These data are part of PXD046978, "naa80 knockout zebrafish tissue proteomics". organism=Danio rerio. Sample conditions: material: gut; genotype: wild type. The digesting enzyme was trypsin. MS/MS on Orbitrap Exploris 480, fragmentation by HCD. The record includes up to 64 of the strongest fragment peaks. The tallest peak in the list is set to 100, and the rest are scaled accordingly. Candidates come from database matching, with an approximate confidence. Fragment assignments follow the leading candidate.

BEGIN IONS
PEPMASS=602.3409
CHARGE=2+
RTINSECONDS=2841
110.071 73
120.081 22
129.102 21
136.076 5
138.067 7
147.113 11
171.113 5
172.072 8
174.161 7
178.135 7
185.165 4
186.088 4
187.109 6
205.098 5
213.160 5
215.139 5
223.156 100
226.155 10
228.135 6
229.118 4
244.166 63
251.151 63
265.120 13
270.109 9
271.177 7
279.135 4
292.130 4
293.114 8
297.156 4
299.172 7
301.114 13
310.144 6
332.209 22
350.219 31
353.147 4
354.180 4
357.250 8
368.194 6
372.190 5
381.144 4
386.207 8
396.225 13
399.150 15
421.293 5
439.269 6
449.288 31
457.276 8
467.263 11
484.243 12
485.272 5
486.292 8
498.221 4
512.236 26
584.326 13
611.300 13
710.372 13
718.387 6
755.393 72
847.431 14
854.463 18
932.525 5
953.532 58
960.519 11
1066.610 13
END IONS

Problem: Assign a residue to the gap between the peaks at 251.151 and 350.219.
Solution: They sit 99.068 apart, and that matches valine (V) (residue mass 99.068).

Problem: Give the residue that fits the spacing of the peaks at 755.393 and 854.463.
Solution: Gap 99.070: valine (V), residue mass 99.068.

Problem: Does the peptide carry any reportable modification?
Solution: Negative.

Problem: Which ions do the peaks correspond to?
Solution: 110.071 -> imm. H, 129.102 -> y1-H2O, 147.113 -> y1, 185.165 -> int(IV-CO), 213.160 -> int(IV), 223.156 -> a2, 226.155 -> y2-H2O, 244.166 -> y2, 251.151 -> b2, 270.109 -> int(PGD), 332.209 -> b3-H2O, 350.219 -> b3, 357.250 -> y3, 399.150 -> int(PGDE), 421.293 -> a4, 449.288 -> b4, 486.292 -> y4, 512.236 -> int(PGDEL), 718.387 -> b7, 755.393 -> y7, 847.431 -> b8, 854.463 -> y8, 932.525 -> a9, 953.532 -> y9, 960.519 -> b9, 1066.610 -> y10

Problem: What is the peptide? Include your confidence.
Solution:
1) HIVVPGDELPK (very strong, 99%)

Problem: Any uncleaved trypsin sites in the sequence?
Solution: Zero.

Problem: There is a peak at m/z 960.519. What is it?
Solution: Peak m/z 960.519 -> b9: the first 9 residues (HIVVPGDEL), charge 1+.

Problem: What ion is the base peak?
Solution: The peak at m/z 223.156 comes from a2, that is, the first 2 residues (HI), charge 1+, minus CO.